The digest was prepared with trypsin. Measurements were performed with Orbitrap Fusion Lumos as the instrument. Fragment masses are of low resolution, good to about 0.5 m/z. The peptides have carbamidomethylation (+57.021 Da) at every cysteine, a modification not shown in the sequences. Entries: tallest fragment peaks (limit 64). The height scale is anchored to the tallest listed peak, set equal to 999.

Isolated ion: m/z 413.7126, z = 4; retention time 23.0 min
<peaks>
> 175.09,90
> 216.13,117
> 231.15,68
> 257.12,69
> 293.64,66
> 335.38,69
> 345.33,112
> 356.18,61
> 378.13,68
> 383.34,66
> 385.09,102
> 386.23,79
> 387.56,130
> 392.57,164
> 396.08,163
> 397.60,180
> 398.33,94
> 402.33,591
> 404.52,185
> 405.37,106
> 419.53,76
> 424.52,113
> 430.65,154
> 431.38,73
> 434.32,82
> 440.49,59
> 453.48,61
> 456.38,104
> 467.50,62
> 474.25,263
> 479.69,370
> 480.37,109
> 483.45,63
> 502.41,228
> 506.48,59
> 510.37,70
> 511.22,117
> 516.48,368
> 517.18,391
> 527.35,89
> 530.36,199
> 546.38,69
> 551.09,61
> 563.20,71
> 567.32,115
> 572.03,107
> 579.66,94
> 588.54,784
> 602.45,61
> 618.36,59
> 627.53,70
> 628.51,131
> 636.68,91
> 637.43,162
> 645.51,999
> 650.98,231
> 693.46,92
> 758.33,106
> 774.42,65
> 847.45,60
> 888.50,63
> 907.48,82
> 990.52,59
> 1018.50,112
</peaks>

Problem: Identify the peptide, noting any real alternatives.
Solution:
#1 SQFNGDRGPYKGGIR (very high)

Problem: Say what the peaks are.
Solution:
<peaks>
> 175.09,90 [y1]
> 216.13,117 [b2]
> 231.15,68 [?]
> 257.12,69 [?]
> 293.64,66 [?]
> 335.38,69 [?]
> 345.33,112 [y3]
> 356.18,61 [?]
> 378.13,68 [?]
> 383.34,66 [?]
> 385.09,102 [?]
> 386.23,79 [?]
> 387.56,130 [?]
> 392.57,164 [?]
> 396.08,163 [y7^2+]
> 397.60,180 [?]
> 398.33,94 [?]
> 402.33,591 [y4]
> 404.52,185 [?]
> 405.37,106 [?]
> 419.53,76 [?]
> 424.52,113 [y8^2+]
> 430.65,154 [?]
> 431.38,73 [?]
> 434.32,82 [?]
> 440.49,59 [?]
> 453.48,61 [?]
> 456.38,104 [?]
> 467.50,62 [?]
> 474.25,263 [?]
> 479.69,370 [y13^3+]
> 480.37,109 [b9^2+]
> 483.45,63 [?]
> 502.41,228 [y9^2+]
> 506.48,59 [?]
> 510.37,70 [?]
> 511.22,117 [?]
> 516.48,368 [?]
> 517.18,391 [b5-NH3]
> 527.35,89 [?]
> 530.36,199 [y5]
> 546.38,69 [?]
> 551.09,61 [?]
> 563.20,71 [?]
> 567.32,115 [?]
> 572.03,107 [?]
> 579.66,94 [?]
> 588.54,784 [y11^2+]
> 602.45,61 [?]
> 618.36,59 [?]
> 627.53,70 [?]
> 628.51,131 [?]
> 636.68,91 [?]
> 637.43,162 [?]
> 645.51,999 [y12^2+]
> 650.98,231 [?]
> 693.46,92 [y6]
> 758.33,106 [?]
> 774.42,65 [?]
> 847.45,60 [y8]
> 888.50,63 [?]
> 907.48,82 [?]
> 990.52,59 [?]
> 1018.50,112 [?]
</peaks>

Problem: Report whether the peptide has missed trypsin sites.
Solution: 2 in total, after R7 and K11.

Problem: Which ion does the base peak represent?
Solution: The ion observed at m/z 645.51 is y12^2+. It represents the last 12 residues (NGDRGPYKGGIR), charge 2+.

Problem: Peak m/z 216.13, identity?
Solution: At m/z 216.13 the ion is b2, which denotes the first 2 residues (SQ), charge 1+.

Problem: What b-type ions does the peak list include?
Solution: b2 and b9.